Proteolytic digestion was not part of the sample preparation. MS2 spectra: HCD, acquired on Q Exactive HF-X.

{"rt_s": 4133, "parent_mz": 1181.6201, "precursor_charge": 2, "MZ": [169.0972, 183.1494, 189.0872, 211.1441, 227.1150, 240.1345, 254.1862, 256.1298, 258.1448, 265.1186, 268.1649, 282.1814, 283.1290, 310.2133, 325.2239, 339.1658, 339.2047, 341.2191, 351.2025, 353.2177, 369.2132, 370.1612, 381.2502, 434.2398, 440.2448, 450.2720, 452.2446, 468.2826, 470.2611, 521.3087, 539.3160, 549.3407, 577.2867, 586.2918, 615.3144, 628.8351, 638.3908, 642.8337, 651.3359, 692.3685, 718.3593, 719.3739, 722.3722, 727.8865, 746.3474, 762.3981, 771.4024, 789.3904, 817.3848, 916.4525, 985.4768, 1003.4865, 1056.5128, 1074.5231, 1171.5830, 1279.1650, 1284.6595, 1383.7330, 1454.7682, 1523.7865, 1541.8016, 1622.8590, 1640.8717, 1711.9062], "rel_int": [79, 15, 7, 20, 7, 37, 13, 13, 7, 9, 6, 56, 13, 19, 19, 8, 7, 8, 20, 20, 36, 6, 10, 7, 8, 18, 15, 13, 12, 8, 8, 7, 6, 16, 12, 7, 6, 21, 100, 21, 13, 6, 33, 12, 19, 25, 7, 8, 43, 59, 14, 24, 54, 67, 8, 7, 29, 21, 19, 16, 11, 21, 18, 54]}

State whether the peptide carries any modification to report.
Negative.

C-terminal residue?
Y, that is, tyrosine.

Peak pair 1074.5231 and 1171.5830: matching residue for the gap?
Subtraction gives 97.0599, which matches the residue mass of proline (P) (97.0528).

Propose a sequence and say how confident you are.
ISSYSAHAVSAPIVASVAPAISTY
P(correct): 99%

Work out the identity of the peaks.
| m/z | ion |
|---|---|
| 169.0972 | internal-AP |
| 183.1494 | internal-PI-CO |
| 189.0872 | internal-ST |
| 211.1441 | internal-PI |
| 240.1345 | internal-APA |
| 256.1298 | internal-SAP |
| 258.1448 | internal-AVS |
| 265.1186 | y2-H2O |
| 268.1649 | internal-VAP |
| 282.1814 | internal-API |
| 283.1290 | y2 |
| 310.2133 | internal-PIV |
| 339.2047 | internal-VAPA |
| 353.2177 | internal-APAI |
| 369.2132 | internal-SAPI |
| 370.1612 | y3 |
| 381.2502 | internal-APIV |
| 468.2826 | internal-PIVAS |
| 470.2611 | internal-PAIST |
| 577.2867 | b12-H2O++ |
| 586.2918 | b12++ |
| 642.8337 | b13++ |
| 651.3359 | y6 |
| 692.3685 | b14++ |
| 722.3722 | y7 |
| 727.8865 | b15++ |
| 746.3474 | b7 |
| 762.3981 | b16-H2O++ |
| 771.4024 | b16++ |
| 789.3904 | a8 |
| 817.3848 | b8 |
| 916.4525 | b9 |
| 985.4768 | b10-H2O |
| 1003.4865 | b10 |
| 1056.5128 | b11-H2O |
| 1074.5231 | b11 |
| 1171.5830 | b12 |
| 1284.6595 | b13 |
| 1383.7330 | b14 |
| 1454.7682 | b15 |
| 1523.7865 | b16-H2O |
| 1541.8016 | b16 |
| 1622.8590 | b17-H2O |
| 1640.8717 | b17 |
| 1711.9062 | b18 |

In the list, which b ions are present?
b7, b8, b9, b10, b11, b12, b13, b14, b15, b16, b17 and b18.

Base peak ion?
The ion observed at m/z 651.3359 is y6. It represents the last 6 residues (PAISTY), charge 1+.

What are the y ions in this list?
y2, y3, y6 and y7.

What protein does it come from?
Uncharacterized protein (HERILL_LOCUS4014, A0A7R8UHA7), residues 48 to 71; it is shared, with other genes numbering 1.